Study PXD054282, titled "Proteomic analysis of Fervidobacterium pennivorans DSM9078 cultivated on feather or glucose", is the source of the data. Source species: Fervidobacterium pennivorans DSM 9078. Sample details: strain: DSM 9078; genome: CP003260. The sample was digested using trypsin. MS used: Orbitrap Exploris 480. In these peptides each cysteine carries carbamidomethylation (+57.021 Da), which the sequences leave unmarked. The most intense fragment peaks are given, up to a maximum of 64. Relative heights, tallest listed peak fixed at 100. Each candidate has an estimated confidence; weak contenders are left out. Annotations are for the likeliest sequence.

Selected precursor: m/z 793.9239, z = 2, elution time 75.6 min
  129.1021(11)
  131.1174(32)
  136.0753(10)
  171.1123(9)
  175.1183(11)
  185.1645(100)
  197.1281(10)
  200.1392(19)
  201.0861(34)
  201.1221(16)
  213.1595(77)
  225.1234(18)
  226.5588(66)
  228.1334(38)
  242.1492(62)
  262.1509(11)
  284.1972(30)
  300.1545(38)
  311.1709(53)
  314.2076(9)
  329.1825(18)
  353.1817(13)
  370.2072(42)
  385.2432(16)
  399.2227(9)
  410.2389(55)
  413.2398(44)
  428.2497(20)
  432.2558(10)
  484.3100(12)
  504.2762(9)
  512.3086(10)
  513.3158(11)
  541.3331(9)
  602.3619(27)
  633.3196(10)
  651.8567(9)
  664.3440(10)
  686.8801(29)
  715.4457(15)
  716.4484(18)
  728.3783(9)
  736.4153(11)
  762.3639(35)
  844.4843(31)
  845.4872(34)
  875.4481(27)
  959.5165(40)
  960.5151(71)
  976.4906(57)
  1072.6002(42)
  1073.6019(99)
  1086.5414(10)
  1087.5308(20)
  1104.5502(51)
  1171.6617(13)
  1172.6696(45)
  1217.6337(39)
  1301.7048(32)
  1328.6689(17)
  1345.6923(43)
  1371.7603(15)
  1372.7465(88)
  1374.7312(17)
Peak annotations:
m/z 175.1183: y1 +R
m/z 262.1509: y2 +S
m/z 504.2762: y4 +EI
m/z 633.3196: y5 +E
m/z 762.3639: y6 +E
m/z 875.4481: y7 +L
m/z 976.4906: y8 +T
m/z 1104.5502: y9 +Q
m/z 1217.6337: y10 +L
m/z 1345.6923: y11 +Q
m/z 242.1492: b2 +LQ
m/z 370.2072: b3 +Q
m/z 1086.5414: y9-H2O
m/z 1087.5308: y9-NH3
m/z 1328.6689: y11-NH3
m/z 664.3440: y11-H2O^2
m/z 728.3783: y12-H2O^2
m/z 225.1234: b2-NH3
m/z 353.1817: b3-NH3
Putative peptide: LQQLQTLEEEISR
Posterior probability: 99%
Close rivals: none found
Formula: C67H115N19O25
Monoisotopic mass: 1585.8312 Da
Intensity explained: 26%
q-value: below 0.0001
Source protein: Chromosome partition protein Smc (smc, H9UEK4)
Species: Fervidobacterium pennivorans